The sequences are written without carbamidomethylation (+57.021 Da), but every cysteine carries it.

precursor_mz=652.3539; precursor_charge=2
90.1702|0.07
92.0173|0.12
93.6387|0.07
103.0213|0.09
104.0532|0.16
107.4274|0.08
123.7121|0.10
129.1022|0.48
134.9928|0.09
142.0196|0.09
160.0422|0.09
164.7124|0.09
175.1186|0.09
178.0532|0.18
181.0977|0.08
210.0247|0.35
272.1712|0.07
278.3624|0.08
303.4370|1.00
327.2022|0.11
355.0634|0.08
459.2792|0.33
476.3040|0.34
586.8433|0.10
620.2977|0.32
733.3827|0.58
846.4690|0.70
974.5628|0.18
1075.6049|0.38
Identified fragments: 175.12 -> y1 +R; 620.30 -> y4 +WMQ; 733.38 -> y5 +L; 846.47 -> y6 +L; 974.56 -> y7 +K; 1075.60 -> y8 +T; 586.84 -> y9++ +P; 327.20 -> internal PTK; 104.05 -> imm. M
Matches:
* MPTKLLWMQR (confident, 99%)
Chemical formula: C59H98N16O13S2; Calculated monoisotopic mass: 1302.6941 Da; Precursor mass error: -0.6 ppm; Explained intensity: 40%; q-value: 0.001; Protein match: Ribosomal protein L19 (Dvir\GJ22263, B4LL16); Precursor neutral mass: 1302.693 Da

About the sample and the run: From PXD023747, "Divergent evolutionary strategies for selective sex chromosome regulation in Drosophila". Organism(s): Drosophila virilis. FLAG pull-down; on-bead trypsin digestion, reduction, alkylation, desalting; Ultimate 3000 nanoLC, 15 cm ReproSil C18-AQ column, 50-min acetonitrile gradient; Q Exactive HF, data-dependent top-10 acquisition, label-free. Sample details: treatment: FLAG pull-down of MSL2vir-FLAG; extract: anti-FLAG affinity purification, on-bead tryptic digest. Proteins were proteolysed with trypsin. Acquisition: HCD on Q Exactive HF.